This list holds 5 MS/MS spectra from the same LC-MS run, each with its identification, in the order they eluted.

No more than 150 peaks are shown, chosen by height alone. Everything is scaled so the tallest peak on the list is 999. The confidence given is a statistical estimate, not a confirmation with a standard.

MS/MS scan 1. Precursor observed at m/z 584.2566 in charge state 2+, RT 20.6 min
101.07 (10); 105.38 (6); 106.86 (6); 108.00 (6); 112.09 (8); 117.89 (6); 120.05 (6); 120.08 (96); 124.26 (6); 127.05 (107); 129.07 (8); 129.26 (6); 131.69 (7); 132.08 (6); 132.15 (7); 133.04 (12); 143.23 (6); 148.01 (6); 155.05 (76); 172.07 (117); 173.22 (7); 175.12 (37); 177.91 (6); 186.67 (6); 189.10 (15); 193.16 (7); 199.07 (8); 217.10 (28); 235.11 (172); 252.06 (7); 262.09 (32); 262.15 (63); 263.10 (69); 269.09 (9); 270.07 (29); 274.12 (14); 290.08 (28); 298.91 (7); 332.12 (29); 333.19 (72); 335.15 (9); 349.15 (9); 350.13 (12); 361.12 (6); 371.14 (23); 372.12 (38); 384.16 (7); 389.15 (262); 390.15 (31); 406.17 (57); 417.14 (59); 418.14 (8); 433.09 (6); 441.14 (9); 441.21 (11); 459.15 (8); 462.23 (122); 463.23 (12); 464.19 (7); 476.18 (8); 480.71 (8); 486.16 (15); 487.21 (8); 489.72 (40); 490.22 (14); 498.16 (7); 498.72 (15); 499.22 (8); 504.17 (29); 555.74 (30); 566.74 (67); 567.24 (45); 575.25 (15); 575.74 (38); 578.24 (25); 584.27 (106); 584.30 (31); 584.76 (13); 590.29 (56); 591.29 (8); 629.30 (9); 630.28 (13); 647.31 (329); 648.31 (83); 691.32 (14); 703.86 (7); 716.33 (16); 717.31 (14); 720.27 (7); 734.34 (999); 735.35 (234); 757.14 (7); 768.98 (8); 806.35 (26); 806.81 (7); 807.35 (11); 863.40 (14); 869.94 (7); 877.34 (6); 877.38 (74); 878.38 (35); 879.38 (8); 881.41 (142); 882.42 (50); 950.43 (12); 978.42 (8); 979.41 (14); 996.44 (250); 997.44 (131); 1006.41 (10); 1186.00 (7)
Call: GNN(deam)FSGQEASR (secure, 99%)
Share of listed intensity explained: 72%
Bond coverage: 10 of 10
Species: Homo sapiens
Identified fragments:
  101.07 Imm-Q
  112.09 Imm-R-NH3
  120.08 Imm-F
  155.05 b2-NH3
  172.07 b2
  175.12 y1
  217.10 internal FS-H2O
  235.11 internal FS
  262.15 y2
  263.10 internal N(deam)F
  269.09 b3-H2O
  270.07 b3-NH3
  332.12 internal N(deam)FS-H2O
  333.19 y3
  350.13 internal N(deam)FS
  417.14 b4-NH3
  418.14 b4-NH3 isotope
  441.21 y8^2
  462.23 y4
  463.23 y4 isotope
  489.72 y9-H2O^2
  490.22 y9-H2O^2 isotope
  498.72 y9^2
  499.22 y9^2 isotope
  504.17 b5-NH3
  555.74 y10^2
  575.25 p-H2O^2
  575.74 p-NH3^2
  590.29 y5
  591.29 y5 isotope
  629.30 y6-H2O
  630.28 y6-NH3
  647.31 y6
  648.31 y6 isotope
  716.33 y7-H2O
  717.31 y7-NH3
  734.34 y7
  735.35 y7 isotope
  863.40 y8-H2O
  881.41 y8
  882.42 y8 isotope
  978.42 y9-H2O
  979.41 y9-NH3
  996.44 y9
  997.44 y9 isotope

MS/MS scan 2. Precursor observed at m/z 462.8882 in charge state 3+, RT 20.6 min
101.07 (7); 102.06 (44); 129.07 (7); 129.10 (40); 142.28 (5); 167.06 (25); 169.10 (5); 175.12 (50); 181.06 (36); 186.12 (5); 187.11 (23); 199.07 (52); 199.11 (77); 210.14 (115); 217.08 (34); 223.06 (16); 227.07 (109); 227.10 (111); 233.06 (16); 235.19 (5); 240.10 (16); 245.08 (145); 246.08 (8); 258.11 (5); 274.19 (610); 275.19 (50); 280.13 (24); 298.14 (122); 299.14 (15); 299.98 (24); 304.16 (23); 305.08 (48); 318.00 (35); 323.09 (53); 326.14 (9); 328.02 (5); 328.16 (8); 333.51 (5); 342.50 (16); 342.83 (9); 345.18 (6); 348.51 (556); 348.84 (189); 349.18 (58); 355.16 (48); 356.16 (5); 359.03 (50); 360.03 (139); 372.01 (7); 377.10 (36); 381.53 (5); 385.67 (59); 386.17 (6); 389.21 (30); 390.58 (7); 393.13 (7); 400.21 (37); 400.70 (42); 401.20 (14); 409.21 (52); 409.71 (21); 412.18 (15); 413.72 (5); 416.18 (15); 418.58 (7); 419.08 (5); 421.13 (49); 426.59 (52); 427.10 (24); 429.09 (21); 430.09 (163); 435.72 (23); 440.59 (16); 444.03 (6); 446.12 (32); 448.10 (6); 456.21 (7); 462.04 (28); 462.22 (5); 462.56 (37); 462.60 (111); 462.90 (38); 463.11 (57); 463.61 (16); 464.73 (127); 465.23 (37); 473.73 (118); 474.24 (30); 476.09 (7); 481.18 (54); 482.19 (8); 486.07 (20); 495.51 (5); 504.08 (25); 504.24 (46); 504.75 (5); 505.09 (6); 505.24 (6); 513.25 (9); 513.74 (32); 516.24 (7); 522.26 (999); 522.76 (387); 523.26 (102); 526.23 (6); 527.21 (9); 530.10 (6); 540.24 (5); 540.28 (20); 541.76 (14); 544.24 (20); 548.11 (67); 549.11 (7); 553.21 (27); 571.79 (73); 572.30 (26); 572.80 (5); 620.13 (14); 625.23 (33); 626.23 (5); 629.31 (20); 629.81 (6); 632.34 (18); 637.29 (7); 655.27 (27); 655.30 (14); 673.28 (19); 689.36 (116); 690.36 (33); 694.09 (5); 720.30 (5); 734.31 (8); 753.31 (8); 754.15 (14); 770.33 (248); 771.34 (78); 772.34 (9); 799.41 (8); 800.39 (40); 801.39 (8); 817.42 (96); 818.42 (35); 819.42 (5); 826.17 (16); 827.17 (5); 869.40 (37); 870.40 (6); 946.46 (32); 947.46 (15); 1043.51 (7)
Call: EDVPEQGKDDVR (secure, 99%)
Share of listed intensity explained: 65%
Bond coverage: 11 of 11
Species: Homo sapiens
Identified fragments:
  101.07 Imm-Q
  102.06 a1
  175.12 y1
  186.12 internal GK
  199.11 internal PE-CO
  217.08 a2
  227.07 b2-H2O
  227.10 internal PE
  240.10 internal EQ-H2O
  245.08 b2
  246.08 b2 isotope
  258.11 internal EQ
  274.19 y2
  275.19 y2 isotope
  326.14 b3-H2O
  345.18 y6^2
  348.51 y9^3
  348.84 y9^3 isotope
  349.18 y9^3 2nd isotope
  355.16 internal PEQ
  356.16 internal PEQ isotope
  381.53 y10^3
  389.21 y3
  400.21 y7-H2O^2
  400.70 y7-NH3^2
  401.20 y7-NH3^2 isotope
  409.21 y7^2
  409.71 y7^2 isotope
  412.18 internal PEQG
  416.18 internal GKDD
  464.73 y8-H2O^2
  465.23 y8-H2O^2 isotope
  473.73 y8^2
  474.24 y8^2 isotope
  504.24 y4
  505.24 y4 isotope
  513.25 y9-H2O^2
  513.74 y9-NH3^2
  522.26 y9^2
  522.76 y9^2 isotope
  523.26 y9^2 2nd isotope
  540.28 internal PEQGK
  571.79 y10^2
  572.30 y10^2 isotope
  572.80 y10^2 2nd isotope
  629.31 y11^2
  629.81 y11^2 isotope
  632.34 y5
  655.30 internal PEQGKD
  689.36 y6
  690.36 y6 isotope
  799.41 y7-H2O
  800.39 y7-NH3
  801.39 y7-NH3 isotope
  817.42 y7
  818.42 y7 isotope
  819.42 y7 2nd isotope
  946.46 y8
  947.46 y8 isotope
  1043.51 y9

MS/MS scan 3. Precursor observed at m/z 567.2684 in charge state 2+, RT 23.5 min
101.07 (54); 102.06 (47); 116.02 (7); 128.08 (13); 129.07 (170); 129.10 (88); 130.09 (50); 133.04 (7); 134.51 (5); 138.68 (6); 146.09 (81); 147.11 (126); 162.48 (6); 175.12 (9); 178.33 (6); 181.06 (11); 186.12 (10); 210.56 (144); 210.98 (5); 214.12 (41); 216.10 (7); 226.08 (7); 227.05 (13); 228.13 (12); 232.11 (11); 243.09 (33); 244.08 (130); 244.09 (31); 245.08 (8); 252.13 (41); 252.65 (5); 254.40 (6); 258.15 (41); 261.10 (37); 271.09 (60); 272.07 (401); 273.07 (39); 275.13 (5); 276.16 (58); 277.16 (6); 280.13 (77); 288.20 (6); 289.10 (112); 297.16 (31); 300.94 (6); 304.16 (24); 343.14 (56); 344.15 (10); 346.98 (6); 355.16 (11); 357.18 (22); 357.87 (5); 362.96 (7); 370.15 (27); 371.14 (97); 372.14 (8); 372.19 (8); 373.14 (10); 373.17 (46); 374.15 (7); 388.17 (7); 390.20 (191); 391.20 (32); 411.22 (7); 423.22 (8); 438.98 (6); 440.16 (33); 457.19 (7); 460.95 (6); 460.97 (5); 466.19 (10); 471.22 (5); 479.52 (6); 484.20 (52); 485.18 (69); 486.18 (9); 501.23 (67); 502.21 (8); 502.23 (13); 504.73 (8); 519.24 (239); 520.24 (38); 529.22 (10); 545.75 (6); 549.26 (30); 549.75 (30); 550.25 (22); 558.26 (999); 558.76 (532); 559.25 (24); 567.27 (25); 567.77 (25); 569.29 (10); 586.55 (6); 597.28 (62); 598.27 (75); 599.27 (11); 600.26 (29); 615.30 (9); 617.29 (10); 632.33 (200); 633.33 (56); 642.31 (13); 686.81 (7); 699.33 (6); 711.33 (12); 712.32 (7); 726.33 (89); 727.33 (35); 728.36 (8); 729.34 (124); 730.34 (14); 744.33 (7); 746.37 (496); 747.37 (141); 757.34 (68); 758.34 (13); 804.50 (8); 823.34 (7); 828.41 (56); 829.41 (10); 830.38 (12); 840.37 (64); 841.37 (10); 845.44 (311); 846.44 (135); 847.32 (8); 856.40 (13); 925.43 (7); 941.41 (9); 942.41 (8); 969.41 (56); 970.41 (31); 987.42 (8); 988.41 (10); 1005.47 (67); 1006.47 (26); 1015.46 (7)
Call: QC(cam)VNLENEK (secure, 99%)
Share of listed intensity explained: 81%
Bond coverage: 8 of 8
Species: Homo sapiens
Identified fragments:
  101.07 a1
  102.06 Imm-E
  129.10 y1-H2O
  130.09 y1-NH3
  133.04 Imm-C(cam)
  147.11 y1
  186.12 internal VN-CO
  214.12 internal VN
  216.10 internal EN-CO
  226.08 internal EN-H2O
  228.13 internal NL
  244.09 internal EN
  258.15 y2-H2O
  261.10 a2
  271.09 b2-H2O
  272.07 b2-NH3
  273.07 b2-NH3 isotope
  276.16 y2
  277.16 y2 isotope
  289.10 b2
  357.18 internal NLE
  370.15 b3-H2O
  371.14 b3-NH3
  372.14 b3-NH3 isotope
  372.19 y3-H2O
  373.14 internal ENE
  373.17 y3-NH3
  374.15 internal C(cam)VN
  388.17 b3
  390.20 y3
  391.20 y3 isotope
  423.22 y7^2
  471.22 internal NLEN
  484.20 b4-H2O
  485.18 b4-NH3
  486.18 b4-NH3 isotope
  501.23 y4-H2O
  502.21 b4
  502.23 y4-H2O isotope
  519.24 y4
  520.24 y4 isotope
  558.26 p-H2O^2
  558.76 p-H2O^2 isotope
  567.27 p^2
  567.77 p^2 isotope
  597.28 b5-H2O
  598.27 b5-NH3
  599.27 b5-NH3 isotope
  615.30 b5
  632.33 y5
  633.33 y5 isotope
  726.33 b6-H2O
  727.33 b6-H2O isotope
  728.36 y6-H2O
  729.34 y6-NH3
  730.34 y6-NH3 isotope
  744.33 b6
  746.37 y6
  747.37 y6 isotope
  828.41 y7-NH3
  829.41 y7-NH3 isotope
  840.37 b7-H2O
  841.37 b7-H2O isotope
  845.44 y7
  846.44 y7 isotope
  969.41 b8-H2O
  970.41 b8-H2O isotope
  987.42 b8
  988.41 b8 isotope
  1005.47 y8
  1006.47 y8 isotope

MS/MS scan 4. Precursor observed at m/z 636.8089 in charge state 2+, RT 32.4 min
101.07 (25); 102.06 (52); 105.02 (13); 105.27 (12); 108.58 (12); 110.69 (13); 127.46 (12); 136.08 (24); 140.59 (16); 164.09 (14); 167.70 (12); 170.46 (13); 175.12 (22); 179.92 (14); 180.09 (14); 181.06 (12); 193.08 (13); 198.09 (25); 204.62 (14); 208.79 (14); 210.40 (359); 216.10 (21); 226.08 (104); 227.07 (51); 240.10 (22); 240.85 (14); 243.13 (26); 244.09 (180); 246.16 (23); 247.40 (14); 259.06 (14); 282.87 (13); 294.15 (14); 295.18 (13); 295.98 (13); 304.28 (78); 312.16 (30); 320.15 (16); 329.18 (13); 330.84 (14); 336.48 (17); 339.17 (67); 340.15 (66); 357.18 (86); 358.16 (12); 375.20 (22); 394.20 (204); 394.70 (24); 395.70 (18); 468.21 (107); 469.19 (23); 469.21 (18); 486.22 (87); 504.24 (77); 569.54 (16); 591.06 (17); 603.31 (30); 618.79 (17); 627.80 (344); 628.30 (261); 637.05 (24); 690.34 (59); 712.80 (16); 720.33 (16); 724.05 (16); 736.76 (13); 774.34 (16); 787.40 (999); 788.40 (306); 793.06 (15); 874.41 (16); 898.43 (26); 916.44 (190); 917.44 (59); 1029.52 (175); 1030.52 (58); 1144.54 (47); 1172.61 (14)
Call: QDLEPSVEEAR (secure, 99%)
Share of listed intensity explained: 77%
Bond coverage: 10 of 10
Species: Homo sapiens
Identified fragments:
  101.07 a1
  102.06 Imm-E
  175.12 y1
  216.10 a2
  226.08 b2-H2O
  227.07 b2-NH3
  243.13 internal LE
  244.09 b2
  246.16 y2
  329.18 a3
  339.17 b3-H2O
  340.15 b3-NH3
  357.18 b3
  358.16 internal DLE
  375.20 y3
  394.20 y7^2
  394.70 y7^2 isotope
  468.21 b4-H2O
  469.19 b4-NH3
  469.21 b4-H2O isotope
  486.22 b4
  504.24 y4
  603.31 y5
  627.80 p-H2O^2
  628.30 p-H2O^2 isotope
  690.34 y6
  787.40 y7
  788.40 y7 isotope
  916.44 y8
  917.44 y8 isotope
  1029.52 y9
  1030.52 y9 isotope
  1144.54 y10

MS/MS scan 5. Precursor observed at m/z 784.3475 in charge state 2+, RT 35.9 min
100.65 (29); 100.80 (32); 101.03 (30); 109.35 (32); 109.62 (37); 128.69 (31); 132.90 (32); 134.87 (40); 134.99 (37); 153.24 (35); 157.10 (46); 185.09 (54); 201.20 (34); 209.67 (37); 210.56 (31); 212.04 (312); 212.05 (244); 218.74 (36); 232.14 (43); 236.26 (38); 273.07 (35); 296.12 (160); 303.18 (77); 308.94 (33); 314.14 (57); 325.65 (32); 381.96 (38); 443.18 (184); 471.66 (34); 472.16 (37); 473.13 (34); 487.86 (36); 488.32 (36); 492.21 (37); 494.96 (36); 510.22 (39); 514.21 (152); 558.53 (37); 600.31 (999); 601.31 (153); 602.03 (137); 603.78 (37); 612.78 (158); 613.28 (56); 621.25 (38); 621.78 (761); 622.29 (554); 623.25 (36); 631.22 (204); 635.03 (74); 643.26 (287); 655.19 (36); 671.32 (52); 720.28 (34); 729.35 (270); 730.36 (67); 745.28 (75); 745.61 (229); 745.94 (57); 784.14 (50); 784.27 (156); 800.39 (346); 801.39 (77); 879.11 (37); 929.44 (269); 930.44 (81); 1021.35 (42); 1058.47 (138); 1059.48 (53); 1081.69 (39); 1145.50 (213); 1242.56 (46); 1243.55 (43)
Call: (pyro)-QDVPSEEAEPEAAGR (secure, 99%)
Share of listed intensity explained: 67%
Bond coverage: 10 of 14
Species: Homo sapiens
Identified fragments:
  157.10 internal PS-CO
  185.09 internal PS
  232.14 y2
  296.12 internal PSE-H2O
  303.18 y3
  314.14 internal PSE
  443.18 internal PSEE
  492.21 b5-H2O
  510.22 b5
  514.21 internal PSEEA
  600.31 y6
  601.31 y6 isotope
  612.78 y12-H2O^2
  613.28 y12-H2O^2 isotope
  621.25 b6-H2O
  621.78 y12^2
  622.29 y12^2 isotope
  643.26 internal PSEEAE
  671.32 y13^2
  729.35 y7
  730.36 y7 isotope
  800.39 y8
  801.39 y8 isotope
  929.44 y9
  930.44 y9 isotope
  1058.47 y10
  1059.48 y10 isotope
  1145.50 y11
  1242.56 y12
  1243.55 y12 isotope

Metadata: Biological source: Homo sapiens. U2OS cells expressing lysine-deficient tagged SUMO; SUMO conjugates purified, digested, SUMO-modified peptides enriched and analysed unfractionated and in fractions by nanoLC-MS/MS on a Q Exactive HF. Sample details: strain: U2OS; material: cells; method: Q Exactive HF; fraction: F0. Proteins were proteolysed with trypsin. Fragmentation: HCD.